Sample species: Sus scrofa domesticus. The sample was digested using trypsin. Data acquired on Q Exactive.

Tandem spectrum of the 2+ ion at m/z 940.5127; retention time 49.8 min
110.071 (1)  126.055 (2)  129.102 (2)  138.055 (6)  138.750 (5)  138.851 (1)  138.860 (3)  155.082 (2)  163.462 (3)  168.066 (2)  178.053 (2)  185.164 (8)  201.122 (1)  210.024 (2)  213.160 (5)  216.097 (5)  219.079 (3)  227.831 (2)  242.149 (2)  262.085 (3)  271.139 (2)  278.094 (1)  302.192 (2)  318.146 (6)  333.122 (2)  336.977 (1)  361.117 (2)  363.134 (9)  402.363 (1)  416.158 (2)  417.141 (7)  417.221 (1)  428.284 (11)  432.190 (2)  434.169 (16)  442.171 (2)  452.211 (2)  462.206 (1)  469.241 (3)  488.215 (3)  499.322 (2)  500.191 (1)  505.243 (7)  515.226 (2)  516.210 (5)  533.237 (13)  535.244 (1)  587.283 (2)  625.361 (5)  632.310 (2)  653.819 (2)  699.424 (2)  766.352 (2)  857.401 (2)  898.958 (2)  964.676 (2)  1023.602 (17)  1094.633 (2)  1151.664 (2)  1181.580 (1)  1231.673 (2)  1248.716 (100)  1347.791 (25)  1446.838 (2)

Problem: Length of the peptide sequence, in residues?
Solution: Residue count: 19.

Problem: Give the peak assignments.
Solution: y7 (699.42), y10 (1023.60), y11 (1094.63), y12 (1151.66), y13 (1248.72), y14 (1347.79), y15 (1446.84), b2 (216.10), b3 (363.13), b4 (434.17), b5 (533.24), b6 (632.31), b12 (1181.58), y6-NH3 (625.36), y13-NH3 (1231.67), b4-H2O (416.16), b4-NH3 (417.14), b5-CH4SO (469.24), b5-H2O (515.23), b5-NH3 (516.21), a5 (505.24), int. PG (155.08), int. LV-CO (185.16), int. LV (213.16), int. M(ox)A (219.08), int. NM(ox) (262.09), int. M(ox)AV (318.15), int. NM(ox)A (333.12), int. M(ox)AVV (417.22), int. NM(ox)AV (432.19)

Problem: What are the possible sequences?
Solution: TNM(ox)AVVPGAPVQGLVARPS [99%]